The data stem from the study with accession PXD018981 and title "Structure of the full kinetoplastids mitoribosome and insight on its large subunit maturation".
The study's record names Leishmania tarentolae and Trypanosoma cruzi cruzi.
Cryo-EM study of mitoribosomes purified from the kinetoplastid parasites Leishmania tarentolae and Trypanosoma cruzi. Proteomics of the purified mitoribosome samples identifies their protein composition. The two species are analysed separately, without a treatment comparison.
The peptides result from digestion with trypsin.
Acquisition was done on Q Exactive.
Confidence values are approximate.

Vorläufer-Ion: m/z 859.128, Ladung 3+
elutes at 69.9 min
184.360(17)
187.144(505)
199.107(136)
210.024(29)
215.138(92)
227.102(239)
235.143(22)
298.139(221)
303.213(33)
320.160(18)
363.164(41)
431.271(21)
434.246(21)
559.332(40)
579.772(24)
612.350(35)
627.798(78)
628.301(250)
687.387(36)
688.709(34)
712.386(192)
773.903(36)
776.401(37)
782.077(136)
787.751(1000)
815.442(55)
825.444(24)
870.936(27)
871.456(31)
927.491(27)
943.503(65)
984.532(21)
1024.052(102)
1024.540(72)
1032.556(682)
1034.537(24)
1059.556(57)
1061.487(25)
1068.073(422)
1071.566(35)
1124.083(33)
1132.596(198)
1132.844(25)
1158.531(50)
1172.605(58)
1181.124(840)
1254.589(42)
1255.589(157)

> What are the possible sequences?
TLPEAPLIREQQQQQQQQQKR (prob. 99%)

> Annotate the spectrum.
a_2 (187.144), internal PE-CO (199.107), b_2 (215.138), internal PE (227.102), internal PEA (298.139), y_2 (303.213), y_3 (431.271), y_4 (559.332), y_5 (687.387), y_19^3 (787.751), y_6 (815.442), y_20^3 (825.444), y_13^2 (870.936), y_14^2 (927.491), y_7 (943.503), y_16-NH3^2 (1024.052), y_16^2 (1032.556), y_17-NH3^2 (1059.556), y_17^2 (1068.073), y_8 (1071.566), y_18-NH3^2 (1124.083), y_18^2 (1132.596), y_19-NH3^2 (1172.605), y_19^2 (1181.124)